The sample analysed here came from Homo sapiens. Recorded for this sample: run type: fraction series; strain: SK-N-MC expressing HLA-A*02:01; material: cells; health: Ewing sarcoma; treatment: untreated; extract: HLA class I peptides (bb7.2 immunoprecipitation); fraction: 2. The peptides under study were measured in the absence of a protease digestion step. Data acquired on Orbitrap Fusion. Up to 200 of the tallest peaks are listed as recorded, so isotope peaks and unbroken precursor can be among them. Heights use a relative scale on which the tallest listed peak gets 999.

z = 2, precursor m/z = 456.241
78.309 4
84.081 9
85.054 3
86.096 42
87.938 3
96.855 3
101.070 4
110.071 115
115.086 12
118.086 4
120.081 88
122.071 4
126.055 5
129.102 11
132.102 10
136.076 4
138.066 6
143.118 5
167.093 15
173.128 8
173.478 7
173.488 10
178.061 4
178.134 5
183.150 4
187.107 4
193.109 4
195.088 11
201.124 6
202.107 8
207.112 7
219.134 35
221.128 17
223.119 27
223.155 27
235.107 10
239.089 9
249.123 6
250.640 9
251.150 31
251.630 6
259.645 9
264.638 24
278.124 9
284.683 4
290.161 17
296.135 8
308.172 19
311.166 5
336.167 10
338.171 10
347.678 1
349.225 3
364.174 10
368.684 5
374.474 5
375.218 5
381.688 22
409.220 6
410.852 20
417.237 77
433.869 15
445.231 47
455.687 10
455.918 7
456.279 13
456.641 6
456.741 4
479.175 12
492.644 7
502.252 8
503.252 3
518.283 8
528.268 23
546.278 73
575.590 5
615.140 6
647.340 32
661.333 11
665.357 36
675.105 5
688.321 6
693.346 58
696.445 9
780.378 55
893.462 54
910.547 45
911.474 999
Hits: {"HLGHTFSL": "high"}
Chemical formula: C42H62N12O11
Theoretical neutral mass: 910.4661 Da
Matched intensity: 76%
Neutral mass: 910.467 Da
Fragment matches: 911.474 = p, 110.071 = Imm-H, 120.081 = Imm-F, 417.237 = a_4, 546.278 = b_5, 693.346 = b_6, 780.378 = b_7, 445.231 = b_4, 86.096 = Imm-L/I, 219.134 = y_2, 251.150 = b_2, 223.119 = b_4 2+, 223.155 = a_2, 264.638 = b_5-H2O 2+, 528.268 = b_5-H2O, 381.688 = b_7-H2O 2+, 308.172 = b_3, 290.161 = b_3-H2O, 661.333 = y_6, 338.171 = b_6-H2O 2+, 132.102 = y_1, 278.124 = internal GHT-H2O, 518.283 = a_5, 296.135 = internal GHT, 409.220 = internal LGHT, 201.124 = y_2-H2O